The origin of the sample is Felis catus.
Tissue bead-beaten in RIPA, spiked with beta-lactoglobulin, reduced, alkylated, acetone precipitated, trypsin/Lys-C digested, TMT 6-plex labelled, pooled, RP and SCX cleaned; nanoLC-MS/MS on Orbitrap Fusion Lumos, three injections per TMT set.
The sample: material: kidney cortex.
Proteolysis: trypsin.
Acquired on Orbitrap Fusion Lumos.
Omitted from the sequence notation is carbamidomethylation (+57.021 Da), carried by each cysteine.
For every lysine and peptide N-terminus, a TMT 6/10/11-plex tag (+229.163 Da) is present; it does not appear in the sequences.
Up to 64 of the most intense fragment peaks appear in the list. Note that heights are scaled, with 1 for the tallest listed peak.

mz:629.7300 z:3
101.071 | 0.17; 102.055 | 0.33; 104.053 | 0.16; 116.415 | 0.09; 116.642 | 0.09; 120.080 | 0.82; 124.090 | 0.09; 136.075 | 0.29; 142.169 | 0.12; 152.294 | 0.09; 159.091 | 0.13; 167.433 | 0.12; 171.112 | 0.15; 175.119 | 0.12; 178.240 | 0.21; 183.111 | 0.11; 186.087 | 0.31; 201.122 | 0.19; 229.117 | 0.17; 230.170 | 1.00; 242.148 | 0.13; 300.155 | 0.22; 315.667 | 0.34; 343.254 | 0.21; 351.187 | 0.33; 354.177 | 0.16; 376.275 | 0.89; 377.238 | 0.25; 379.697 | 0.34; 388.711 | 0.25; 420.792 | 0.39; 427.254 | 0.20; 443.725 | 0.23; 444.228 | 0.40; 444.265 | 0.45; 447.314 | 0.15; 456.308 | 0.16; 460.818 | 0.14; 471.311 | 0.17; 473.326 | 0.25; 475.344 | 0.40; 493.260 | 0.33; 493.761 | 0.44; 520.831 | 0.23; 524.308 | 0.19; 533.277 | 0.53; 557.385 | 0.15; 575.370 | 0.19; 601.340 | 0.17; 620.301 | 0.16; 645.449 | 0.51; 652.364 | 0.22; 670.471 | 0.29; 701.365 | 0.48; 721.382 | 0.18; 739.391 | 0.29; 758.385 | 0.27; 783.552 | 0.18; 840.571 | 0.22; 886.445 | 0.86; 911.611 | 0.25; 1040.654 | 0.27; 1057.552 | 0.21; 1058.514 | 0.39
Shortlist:
1. ITLLLGAEAMGLVK (prob. 99%)
Molecular formula: C81[13C]8H157N17[15N]2O22S; Bond coverage: 10 of 13; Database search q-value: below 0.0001; From protein: Anoctamin (ANO10, A0ABI7WDH8); Position in protein: 77-90; Protein's organism: Felis catus; Precursor neutral mass: 1886.168 Da; Order taken from the database: T2-L3, A9-M10, G11-L12
Identified fragments:
  376.275 y1
  475.344 y2
  645.449 y4
  524.308 y8^2
  343.254 b1
  557.385 b3
  670.471 b4
  783.552 b5
  840.571 b6
  911.611 b7
  1040.654 b8
  242.148 int LGA
  102.055 Imm-E
  104.053 Imm-M
  230.170 whole tag